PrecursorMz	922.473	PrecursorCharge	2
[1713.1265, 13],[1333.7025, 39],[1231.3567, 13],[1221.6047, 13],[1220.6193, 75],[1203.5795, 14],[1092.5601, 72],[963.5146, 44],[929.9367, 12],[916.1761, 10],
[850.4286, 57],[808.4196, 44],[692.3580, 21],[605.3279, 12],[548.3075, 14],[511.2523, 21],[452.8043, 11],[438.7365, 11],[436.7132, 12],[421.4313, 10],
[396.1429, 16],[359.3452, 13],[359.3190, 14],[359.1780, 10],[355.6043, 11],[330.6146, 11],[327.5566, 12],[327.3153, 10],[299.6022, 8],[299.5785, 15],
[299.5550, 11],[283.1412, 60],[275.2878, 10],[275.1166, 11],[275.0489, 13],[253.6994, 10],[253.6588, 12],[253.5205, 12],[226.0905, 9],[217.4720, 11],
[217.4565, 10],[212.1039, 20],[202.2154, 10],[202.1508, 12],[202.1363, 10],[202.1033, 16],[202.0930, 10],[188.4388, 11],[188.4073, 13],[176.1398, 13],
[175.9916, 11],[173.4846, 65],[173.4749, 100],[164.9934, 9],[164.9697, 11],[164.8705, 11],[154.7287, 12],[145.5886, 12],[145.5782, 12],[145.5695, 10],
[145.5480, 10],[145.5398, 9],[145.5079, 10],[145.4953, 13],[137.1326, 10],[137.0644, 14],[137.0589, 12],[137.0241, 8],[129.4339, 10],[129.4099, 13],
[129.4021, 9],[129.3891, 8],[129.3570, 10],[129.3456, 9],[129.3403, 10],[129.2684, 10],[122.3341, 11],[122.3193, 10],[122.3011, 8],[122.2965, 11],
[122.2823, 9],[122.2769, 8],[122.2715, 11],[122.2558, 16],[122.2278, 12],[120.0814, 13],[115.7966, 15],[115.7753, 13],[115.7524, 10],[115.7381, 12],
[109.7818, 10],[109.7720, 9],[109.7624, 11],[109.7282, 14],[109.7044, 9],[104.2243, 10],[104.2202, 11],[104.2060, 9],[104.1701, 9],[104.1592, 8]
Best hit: DLPNAIQELSASLTSER
Confidence in the match: 0.99
Alternatives: none found
Elemental formula: C77H130N22O30 | Calculated monoisotopic mass: 1842.9323 Da | Cleavages seen: 8 of 16 | Source protein: Conserved domain protein (DVU_0907, Q72DM2) | Neutral mass: 1842.931 Da
Peak labels: 283.14: int(PNA) | 511.25: b5 | 605.33: y5 | 692.36: y6 | 808.42: y15++ | 850.43: y8 | 963.51: y9 | 1092.56: y10 | 1203.58: y11-NH3 | 1220.62: y11 | 1221.60: b12-H2O | 1333.70: y12

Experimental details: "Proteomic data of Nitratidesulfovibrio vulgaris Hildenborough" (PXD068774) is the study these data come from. The biological material was derived from Nitratidesulfovibrio vulgaris str. Hildenborough. Sample conditions: strain: Hildenborough DSM 644; material: whole cell pellet; treatment: no sulfamethoxazole; dose: 0 µM; medium: hydrogen, acetate, sulfate; time: day 31, late stationary phase; extract: tryptic digest of crude extract. Digestion protease: trypsin. Note that the data were acquired on Orbitrap Fusion with HCD fragmentation.